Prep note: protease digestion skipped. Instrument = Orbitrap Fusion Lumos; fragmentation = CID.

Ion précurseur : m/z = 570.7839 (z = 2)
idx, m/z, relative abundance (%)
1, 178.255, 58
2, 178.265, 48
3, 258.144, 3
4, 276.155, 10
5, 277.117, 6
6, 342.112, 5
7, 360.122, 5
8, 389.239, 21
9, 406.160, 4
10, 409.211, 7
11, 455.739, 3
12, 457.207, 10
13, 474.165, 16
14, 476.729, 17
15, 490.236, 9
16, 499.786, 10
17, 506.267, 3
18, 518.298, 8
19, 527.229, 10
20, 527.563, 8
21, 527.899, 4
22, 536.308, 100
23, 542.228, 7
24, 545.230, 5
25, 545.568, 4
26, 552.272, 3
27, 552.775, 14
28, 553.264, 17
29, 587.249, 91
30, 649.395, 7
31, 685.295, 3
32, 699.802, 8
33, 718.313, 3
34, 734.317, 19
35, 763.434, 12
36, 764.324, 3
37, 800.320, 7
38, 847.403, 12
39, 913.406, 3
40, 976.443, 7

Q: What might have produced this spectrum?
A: ETM[Oxidation]NIFLEK (confident, 99%)

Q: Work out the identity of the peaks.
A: y2-H2O 258.144, y2 276.155, b3-H2O 360.122, y3 389.239, y7 2+ 455.739, b4-H2O 474.165, y8 2+ 506.267, y4-H2O 518.298, y4 536.308, b5-H2O 587.249, y5 649.395, b6-H2O 734.317, y6 763.434, b7-H2O 847.403, b8-H2O 976.443

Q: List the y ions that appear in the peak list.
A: y2, y3, y4, y5, y6, y7 and y8.